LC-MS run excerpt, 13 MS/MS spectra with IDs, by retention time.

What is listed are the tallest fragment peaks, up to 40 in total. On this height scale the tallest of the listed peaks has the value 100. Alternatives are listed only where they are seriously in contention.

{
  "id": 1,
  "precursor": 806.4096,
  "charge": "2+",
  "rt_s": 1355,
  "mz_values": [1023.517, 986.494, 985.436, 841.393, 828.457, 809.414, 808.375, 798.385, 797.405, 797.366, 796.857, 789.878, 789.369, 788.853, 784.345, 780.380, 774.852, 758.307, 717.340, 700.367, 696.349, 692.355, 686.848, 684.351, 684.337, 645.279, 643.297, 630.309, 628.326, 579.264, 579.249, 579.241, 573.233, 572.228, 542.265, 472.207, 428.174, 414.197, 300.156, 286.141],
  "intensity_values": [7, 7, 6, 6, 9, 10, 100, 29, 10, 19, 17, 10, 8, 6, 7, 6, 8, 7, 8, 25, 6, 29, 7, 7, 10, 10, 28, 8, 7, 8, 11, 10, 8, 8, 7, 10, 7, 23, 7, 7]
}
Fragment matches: 700.367 (y6) | 828.457 (y7) | 628.326 (y12++) | 692.355 (y14++) | 300.156 (b3) | 542.265 (b6) | 797.405 (p-H2O++)
Proposed sequence: LDAGNAGNAKPEEVAR 0.90
Precursor error: +2.1 ppm; Intensity explained: 18%; Measured neutral mass: 1610.805 Da

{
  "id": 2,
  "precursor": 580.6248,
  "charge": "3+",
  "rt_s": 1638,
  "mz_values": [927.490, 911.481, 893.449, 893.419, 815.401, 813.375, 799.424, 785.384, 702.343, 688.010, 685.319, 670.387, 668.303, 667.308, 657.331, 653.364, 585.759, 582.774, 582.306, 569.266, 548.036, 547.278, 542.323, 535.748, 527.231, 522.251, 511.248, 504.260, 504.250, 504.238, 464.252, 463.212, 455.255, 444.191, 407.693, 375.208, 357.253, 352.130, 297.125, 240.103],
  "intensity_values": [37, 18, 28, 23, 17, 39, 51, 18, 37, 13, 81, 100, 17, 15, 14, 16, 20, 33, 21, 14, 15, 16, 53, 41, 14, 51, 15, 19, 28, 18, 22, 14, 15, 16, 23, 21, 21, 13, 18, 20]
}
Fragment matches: 357.253 (y3) | 542.323 (y5) | 670.387 (y6) | 799.424 (y7) | 927.490 (y8) | 464.252 (y8++) | 522.251 (b4) | 685.319 (b5) | 813.375 (b6) | 535.748 (b8++) | 653.364 (y6-NH3) | 375.208 (b3-H2O) | 504.250 (b4-H2O) | 667.308 (b5-H2O) | 668.303 (b5-NH3) | 527.231 (b8-NH3++) | 785.384 (a6)
Proposed sequence: KYTEYQQEQANLPK 0.99
Precursor error: -0.0 ppm; Intensity explained: 59%; Measured neutral mass: 1738.853 Da

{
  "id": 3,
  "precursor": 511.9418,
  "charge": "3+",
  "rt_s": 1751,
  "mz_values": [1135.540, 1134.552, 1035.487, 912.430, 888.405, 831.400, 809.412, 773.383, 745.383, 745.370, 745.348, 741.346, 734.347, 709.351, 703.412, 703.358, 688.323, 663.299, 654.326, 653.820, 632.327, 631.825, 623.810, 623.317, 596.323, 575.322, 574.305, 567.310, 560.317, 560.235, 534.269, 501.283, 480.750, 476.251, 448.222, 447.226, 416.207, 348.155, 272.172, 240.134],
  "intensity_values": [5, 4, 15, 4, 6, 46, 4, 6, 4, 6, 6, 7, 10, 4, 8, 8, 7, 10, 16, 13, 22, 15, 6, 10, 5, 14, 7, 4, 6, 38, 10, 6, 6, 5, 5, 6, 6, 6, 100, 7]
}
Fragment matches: 272.172 (y2) | 534.269 (y4) | 663.299 (y5) | 734.347 (y6) | 831.400 (y7) | 416.207 (y7++) | 653.820 (y11++) | 703.358 (y12++) | 575.322 (b5) | 703.412 (b6) | 574.305 (b10++) | 631.825 (b11++) | 623.317 (b11-NH3++) | 348.155 (internal FAE) | 447.226 (internal VFAE) | 476.251 (internal FAEK) | 560.235 (internal PAEFD) | 632.327 (b11++ isotope) | 654.326 (y11++ isotope)
Proposed sequence: KVFAEKPAEFDPR 0.99
Precursor error: +3.2 ppm; Intensity explained: 74%; Measured neutral mass: 1532.804 Da

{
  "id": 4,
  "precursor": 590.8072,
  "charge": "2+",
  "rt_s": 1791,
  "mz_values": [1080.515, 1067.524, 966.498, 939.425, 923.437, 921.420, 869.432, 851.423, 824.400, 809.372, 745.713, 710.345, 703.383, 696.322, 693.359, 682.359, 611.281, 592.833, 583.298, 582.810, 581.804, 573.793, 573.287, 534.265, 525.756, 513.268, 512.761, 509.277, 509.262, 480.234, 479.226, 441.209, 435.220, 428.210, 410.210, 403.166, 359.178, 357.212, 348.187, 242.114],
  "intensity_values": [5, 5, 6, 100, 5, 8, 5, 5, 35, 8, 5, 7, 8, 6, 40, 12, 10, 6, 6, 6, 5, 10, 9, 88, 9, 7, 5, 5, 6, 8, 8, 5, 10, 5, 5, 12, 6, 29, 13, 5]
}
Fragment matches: 348.187 (y4) | 479.226 (y5) | 693.359 (y7) | 824.400 (y8) | 939.425 (y9) | 1067.524 (y10) | 534.265 (y10++) | 357.212 (b3) | 921.420 (y9-H2O) | 525.756 (y10-NH3++) | 581.804 (p-H2O++)
Proposed sequence: LKDMTLMGGSK 0.99
Precursor error: +0.6 ppm; Intensity explained: 63%; Measured neutral mass: 1179.600 Da

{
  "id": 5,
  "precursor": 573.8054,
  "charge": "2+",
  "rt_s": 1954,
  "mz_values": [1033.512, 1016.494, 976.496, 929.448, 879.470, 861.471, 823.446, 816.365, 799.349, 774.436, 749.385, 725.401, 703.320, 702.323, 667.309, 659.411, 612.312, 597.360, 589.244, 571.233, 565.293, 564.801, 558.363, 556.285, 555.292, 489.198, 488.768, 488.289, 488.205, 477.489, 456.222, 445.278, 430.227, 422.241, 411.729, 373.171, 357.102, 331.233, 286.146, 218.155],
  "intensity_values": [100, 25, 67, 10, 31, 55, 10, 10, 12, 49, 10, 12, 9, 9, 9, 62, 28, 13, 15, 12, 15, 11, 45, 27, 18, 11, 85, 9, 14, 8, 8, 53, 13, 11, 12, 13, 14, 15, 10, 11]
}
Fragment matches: 331.233 (y3) | 445.278 (y4) | 558.363 (y5) | 589.244 (b5) | 702.323 (b6) | 816.365 (b7) | 929.448 (b8) | 571.233 (b5-H2O) | 799.349 (b7-NH3) | 456.222 (b8-H2O++) | 564.801 (p-H2O++) | 565.293 (p-NH3++)
Proposed sequence: KTEDDINLAK 0.90
Precursor error: +3.0 ppm; Intensity explained: 23%; Measured neutral mass: 1145.596 Da

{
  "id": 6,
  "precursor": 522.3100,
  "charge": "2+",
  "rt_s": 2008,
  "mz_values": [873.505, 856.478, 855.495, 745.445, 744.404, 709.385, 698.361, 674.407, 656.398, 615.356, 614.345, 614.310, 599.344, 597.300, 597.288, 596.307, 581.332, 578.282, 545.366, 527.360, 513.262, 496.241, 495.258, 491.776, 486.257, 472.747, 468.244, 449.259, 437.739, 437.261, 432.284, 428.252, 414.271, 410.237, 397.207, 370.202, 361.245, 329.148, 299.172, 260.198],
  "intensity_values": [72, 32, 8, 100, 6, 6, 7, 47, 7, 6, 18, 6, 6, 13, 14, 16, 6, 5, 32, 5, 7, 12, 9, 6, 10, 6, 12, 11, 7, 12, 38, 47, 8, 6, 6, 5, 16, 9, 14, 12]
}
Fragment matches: 260.198 (y2) | 361.245 (y3) | 432.284 (y4) | 545.366 (y5) | 674.407 (y6) | 745.445 (y7) | 873.505 (y8) | 437.261 (y8++) | 299.172 (b3) | 414.271 (y4-H2O) | 527.360 (y5-H2O) | 656.398 (y6-H2O) | 855.495 (y8-H2O) | 856.478 (y8-NH3) | 428.252 (y8-H2O++) | 329.148 (internal QAE)
Proposed sequence: AVQAEIATLK 0.99
Precursor error: +3.1 ppm; Intensity explained: 69%; Measured neutral mass: 1042.605 Da

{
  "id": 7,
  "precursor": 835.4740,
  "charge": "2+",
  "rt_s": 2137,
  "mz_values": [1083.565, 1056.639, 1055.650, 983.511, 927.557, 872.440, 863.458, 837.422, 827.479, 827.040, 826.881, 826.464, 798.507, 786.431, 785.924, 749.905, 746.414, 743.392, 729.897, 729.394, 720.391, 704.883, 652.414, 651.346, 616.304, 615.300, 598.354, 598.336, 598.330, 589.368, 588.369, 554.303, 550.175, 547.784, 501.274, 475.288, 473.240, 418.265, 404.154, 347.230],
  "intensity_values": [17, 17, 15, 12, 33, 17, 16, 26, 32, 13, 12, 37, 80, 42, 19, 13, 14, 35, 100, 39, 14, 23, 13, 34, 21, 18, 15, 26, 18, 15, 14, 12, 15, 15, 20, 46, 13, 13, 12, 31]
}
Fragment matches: 347.230 (y3) | 418.265 (y4) | 475.288 (y5) | 588.369 (y6) | 798.507 (y8) | 927.557 (y9) | 1055.650 (y10) | 729.394 (y14++) | 785.924 (y15++) | 615.300 (b6) | 743.392 (b7) | 872.440 (b8) | 598.330 (b11++) | 720.391 (y14-H2O++) | 826.464 (p-H2O++)
Proposed sequence: VLSAEDKEPLIGATVK 0.99
Precursor error: +2.2 ppm; Intensity explained: 44%; Measured neutral mass: 1668.933 Da

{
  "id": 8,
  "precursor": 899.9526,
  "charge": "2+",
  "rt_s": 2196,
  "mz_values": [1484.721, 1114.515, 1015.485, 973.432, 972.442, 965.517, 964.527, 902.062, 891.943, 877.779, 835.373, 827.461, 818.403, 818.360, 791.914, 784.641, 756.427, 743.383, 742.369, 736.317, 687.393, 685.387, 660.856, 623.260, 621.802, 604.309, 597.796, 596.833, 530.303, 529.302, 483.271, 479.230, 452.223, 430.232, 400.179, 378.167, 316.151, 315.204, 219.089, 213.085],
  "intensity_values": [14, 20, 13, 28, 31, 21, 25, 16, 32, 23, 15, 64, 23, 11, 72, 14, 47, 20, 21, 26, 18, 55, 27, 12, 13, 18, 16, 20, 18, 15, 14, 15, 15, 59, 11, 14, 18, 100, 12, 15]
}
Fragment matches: 315.204 (y3) | 430.232 (y4) | 529.302 (y5) | 685.387 (y7) | 756.427 (y8) | 827.461 (y9) | 964.527 (y10) | 660.856 (y13++) | 742.369 (y14++) | 791.914 (y15++) | 316.151 (b3) | 835.373 (b7) | 972.442 (b8) | 1114.515 (b10) | 1484.721 (b14) | 530.303 (y11-H2O++) | 818.360 (b7-NH3) | 378.167 (internal DVY)
Proposed sequence: TDVYENLHAAGVVDPAK 0.99
Precursor error: +0.5 ppm; Intensity explained: 61%; Measured neutral mass: 1797.891 Da

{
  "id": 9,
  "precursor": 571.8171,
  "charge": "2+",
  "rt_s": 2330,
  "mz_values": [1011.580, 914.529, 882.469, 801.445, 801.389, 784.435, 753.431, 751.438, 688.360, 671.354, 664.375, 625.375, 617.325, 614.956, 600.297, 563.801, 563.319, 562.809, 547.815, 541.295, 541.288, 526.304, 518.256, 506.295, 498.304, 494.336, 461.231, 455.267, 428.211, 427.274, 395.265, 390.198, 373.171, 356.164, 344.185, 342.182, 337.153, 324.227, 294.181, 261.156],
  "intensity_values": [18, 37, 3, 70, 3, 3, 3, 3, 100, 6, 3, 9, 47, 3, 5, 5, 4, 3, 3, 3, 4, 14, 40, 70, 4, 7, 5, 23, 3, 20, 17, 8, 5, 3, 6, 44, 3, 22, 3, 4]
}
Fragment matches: 261.156 (y2) | 390.198 (y3) | 461.231 (y4) | 518.256 (y5) | 617.325 (y6) | 688.360 (y7) | 801.445 (y8) | 914.529 (y9) | 1011.580 (y10) | 506.295 (y10++) | 342.182 (b3) | 455.267 (b4) | 526.304 (b5) | 625.375 (b6) | 753.431 (b8) | 882.469 (b9) | 373.171 (y3-NH3) | 600.297 (y6-NH3) | 427.274 (a4) | 562.809 (p-H2O++) | 324.227 (internal PLI) | 395.265 (internal PLIA) | 494.336 (internal PLIAV)
Proposed sequence: MPLIAVGAENK 0.99
Precursor error: +2.7 ppm; Intensity explained: 91%; Measured neutral mass: 1141.620 Da

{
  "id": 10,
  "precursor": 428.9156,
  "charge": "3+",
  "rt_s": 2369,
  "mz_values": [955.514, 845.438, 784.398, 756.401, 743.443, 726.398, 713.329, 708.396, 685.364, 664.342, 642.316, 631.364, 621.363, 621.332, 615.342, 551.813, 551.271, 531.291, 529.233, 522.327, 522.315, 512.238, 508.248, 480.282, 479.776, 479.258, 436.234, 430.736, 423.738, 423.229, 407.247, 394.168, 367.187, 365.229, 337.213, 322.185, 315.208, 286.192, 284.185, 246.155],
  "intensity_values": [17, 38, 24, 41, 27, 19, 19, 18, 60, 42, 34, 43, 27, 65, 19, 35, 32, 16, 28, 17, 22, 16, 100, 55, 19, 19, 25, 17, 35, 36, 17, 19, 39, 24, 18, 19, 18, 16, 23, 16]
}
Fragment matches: 480.282 (y4) | 708.396 (y6) | 845.438 (y7) | 423.229 (y7++) | 479.776 (y8++)
Proposed sequence: AIAAIHDIYLGK 0.90
Precursor error: +0.9 ppm; Intensity explained: 14%; Measured neutral mass: 1283.725 Da

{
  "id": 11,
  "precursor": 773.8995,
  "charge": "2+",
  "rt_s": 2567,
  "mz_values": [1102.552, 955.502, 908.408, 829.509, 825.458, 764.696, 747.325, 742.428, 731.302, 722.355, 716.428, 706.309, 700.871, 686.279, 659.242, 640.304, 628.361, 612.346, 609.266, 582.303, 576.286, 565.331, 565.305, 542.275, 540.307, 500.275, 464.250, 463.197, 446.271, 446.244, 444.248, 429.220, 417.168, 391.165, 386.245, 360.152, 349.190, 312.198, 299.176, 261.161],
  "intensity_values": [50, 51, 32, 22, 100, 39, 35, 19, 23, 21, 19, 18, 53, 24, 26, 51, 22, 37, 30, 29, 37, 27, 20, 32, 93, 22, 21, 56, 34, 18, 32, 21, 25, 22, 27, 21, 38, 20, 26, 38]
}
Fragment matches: 386.245 (y4) | 540.307 (y6) | 825.458 (y9) | 261.161 (b2) | 446.244 (b4) | 722.355 (b6) | 908.408 (b8) | 542.275 (y11-H2O++) | 429.220 (b4-NH3) | 576.286 (b5-NH3) | 299.176 (internal IAN) | 391.165 (internal NFE)
Proposed sequence: FIANFEGEVPGAAPK 0.90
Precursor error: +1.1 ppm; Intensity explained: 35%; Measured neutral mass: 1545.784 Da

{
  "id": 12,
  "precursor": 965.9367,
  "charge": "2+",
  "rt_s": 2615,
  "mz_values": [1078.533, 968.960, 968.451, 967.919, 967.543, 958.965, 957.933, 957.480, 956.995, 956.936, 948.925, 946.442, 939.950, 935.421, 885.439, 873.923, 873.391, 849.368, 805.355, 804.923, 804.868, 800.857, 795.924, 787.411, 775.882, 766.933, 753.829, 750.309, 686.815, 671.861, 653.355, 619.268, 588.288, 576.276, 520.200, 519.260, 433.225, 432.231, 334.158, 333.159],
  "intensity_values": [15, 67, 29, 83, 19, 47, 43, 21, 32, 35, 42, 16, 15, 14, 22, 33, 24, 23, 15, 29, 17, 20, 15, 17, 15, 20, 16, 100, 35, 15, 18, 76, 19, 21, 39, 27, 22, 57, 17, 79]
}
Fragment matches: 520.200 (y4) | 619.268 (y5) | 750.309 (y6) | 849.368 (y7) | 873.391 (y15++) | 333.159 (b3) | 432.231 (b4) | 519.260 (b5) | 935.421 (b9) | 588.288 (b6-H2O) | 956.936 (p-H2O++)
Proposed sequence: NAFVSSNTNFVMVDDDR 0.99
Precursor error: +3.2 ppm; Intensity explained: 39%; Measured neutral mass: 1929.859 Da

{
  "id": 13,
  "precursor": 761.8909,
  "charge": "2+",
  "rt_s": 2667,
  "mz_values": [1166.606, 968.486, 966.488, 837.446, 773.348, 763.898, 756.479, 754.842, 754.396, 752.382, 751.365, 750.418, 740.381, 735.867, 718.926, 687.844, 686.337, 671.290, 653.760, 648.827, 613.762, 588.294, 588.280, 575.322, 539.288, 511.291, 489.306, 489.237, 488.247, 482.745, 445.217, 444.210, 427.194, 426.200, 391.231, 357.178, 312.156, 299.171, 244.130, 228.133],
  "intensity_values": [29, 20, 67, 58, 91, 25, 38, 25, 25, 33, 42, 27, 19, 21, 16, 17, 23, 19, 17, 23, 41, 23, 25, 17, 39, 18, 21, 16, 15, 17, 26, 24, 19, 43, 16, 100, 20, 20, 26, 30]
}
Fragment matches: 489.306 (y4) | 750.418 (y6) | 837.446 (y7) | 966.488 (y8) | 1166.606 (y10) | 228.133 (b2) | 357.178 (b3) | 444.210 (b4) | 686.337 (b6) | 426.200 (b4-H2O) | 539.288 (b5-H2O)
Proposed sequence: NIESIESNFTQIK 0.99
Precursor error: -0.2 ppm; Intensity explained: 39%; Measured neutral mass: 1521.767 Da

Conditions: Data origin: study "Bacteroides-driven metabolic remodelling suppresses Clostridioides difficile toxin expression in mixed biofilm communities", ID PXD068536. Sample: Phocaeicola dorei CL02T00C15. The study asks how Bacteroides species change Clostridioides difficile toxin expression in mixed biofilms. Proteomics compares Phocaeicola (Bacteroides) dorei biofilms grown alone with biofilms co-cultured with C. difficile, three biological replicates each. Biofilms in SAB+ medium under anaerobic conditions; tryptic digestion; label-free nanoLC (C18 PepSep) coupled to timsTOF Pro in DDA-PASEF mode. Sample conditions: strain: CL02T00C15; medium: SAB+ broth. Enzymatic digestion was performed using trypsin. Instrument = timsTOF Pro.